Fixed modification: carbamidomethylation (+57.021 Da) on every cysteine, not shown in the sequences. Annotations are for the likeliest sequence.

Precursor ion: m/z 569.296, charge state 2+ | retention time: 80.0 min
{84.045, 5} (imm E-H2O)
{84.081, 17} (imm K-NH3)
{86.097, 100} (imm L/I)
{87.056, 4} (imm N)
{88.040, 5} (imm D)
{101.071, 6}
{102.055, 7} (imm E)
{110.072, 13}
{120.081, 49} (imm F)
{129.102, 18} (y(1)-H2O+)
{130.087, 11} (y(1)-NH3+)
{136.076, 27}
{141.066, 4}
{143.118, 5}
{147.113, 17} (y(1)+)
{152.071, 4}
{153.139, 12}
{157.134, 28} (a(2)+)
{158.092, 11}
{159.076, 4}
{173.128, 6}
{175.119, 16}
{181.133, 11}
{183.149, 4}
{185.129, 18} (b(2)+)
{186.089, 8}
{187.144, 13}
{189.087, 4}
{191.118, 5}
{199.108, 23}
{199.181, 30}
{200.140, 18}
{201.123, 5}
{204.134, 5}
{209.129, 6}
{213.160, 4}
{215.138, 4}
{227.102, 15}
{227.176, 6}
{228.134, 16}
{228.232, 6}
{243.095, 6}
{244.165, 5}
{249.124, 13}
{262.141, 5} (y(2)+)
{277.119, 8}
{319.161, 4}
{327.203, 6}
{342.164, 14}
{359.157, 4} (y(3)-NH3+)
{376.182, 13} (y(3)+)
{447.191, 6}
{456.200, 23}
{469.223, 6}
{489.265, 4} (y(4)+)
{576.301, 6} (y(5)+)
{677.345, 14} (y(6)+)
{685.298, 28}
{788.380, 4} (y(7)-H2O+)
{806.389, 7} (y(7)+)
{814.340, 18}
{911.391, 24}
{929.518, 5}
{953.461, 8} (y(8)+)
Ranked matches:
* LAFETSINDK | confident
Mods: none
Monoisotopic mass: 1136.5714 Da
Explained intensity: 43%
Cleavages seen: 8 of 9
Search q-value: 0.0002
Organism: Caenorhabditis elegans
Observed mass: 1136.577 Da

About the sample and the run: Organisms in this study: Caenorhabditis elegans and Homo sapiens. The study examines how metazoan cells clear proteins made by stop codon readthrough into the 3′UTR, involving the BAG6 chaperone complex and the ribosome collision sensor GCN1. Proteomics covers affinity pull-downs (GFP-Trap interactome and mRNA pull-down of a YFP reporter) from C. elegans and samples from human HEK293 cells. Peptides were produced with trypsin as the protease. The mass spectrometer used was Q Exactive HF, with HCD as the fragmentation method.